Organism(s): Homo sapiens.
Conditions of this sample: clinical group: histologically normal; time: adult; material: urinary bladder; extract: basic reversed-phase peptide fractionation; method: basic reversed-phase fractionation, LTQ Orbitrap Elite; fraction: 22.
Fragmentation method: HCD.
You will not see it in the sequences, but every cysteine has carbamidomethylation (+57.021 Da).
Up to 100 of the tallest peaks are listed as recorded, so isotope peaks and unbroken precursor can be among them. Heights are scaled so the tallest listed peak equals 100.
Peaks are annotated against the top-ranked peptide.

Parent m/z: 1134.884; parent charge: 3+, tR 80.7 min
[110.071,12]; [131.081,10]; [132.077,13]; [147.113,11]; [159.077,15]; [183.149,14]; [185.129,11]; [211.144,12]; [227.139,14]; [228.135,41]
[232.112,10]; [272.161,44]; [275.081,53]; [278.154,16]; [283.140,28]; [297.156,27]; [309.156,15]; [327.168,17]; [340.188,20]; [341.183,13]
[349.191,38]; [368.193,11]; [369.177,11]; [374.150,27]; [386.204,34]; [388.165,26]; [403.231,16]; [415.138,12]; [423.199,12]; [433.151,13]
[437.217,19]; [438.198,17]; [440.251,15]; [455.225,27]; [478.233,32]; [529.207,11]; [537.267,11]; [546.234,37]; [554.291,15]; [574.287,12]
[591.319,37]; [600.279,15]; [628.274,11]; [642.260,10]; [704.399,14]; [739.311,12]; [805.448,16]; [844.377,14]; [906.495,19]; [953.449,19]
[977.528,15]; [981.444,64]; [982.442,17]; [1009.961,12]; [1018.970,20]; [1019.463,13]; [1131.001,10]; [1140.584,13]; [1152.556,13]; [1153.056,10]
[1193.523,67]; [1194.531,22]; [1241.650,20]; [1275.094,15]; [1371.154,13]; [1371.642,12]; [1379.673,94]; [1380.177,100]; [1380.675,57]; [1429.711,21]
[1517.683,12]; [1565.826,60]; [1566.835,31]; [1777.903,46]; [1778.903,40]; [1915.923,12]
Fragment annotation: y1 147.113 | y2 278.154 | y3 349.191 | y4 478.233 | y5 591.319 | y6 704.399 | y7 805.448 | y7++ 403.231 | y8 906.495 | y9 977.528 | y11 1241.650 | y14 1565.826 | y16 1777.903 | y25++ 1379.673 | b2 159.077 | b3 272.161 | b4 386.204 | b5 546.234 | y5-NH3 574.287 | y25-NH3++ 1371.154 | b4-H2O 368.193 | b4-NH3 369.177 | b5-NH3 529.207 | b6-NH3 628.274 | a2 131.081 | int. PL-CO 183.149 | int. AI 185.129 | int. PL 211.144 | int. IN 228.135 | int. NC 275.081 | int. PLE 340.188 | int. NCV 374.150 | int. INC 388.165 | int. PDPNL 537.267 | Imm-H 110.071 | y25++ iso1 1380.177 | y25++ iso2 1380.675 | y14 iso1 1566.835 | y16 iso1 1778.903
Peptide call: SAINCVPLEDFGGQHPDPNLTYATTLLEAMK
Confidence in the match: 99%
Mods: only the fixed ones
From protein: Phosphoglucomutase-like protein 5 (PGM5, Q15124)
Taxon: Homo sapiens
Neutral mass: 3401.630 Da
Residues the ladder does not order: S1-A2, P7-H15, P16-D17, P18-L20, T21-Y22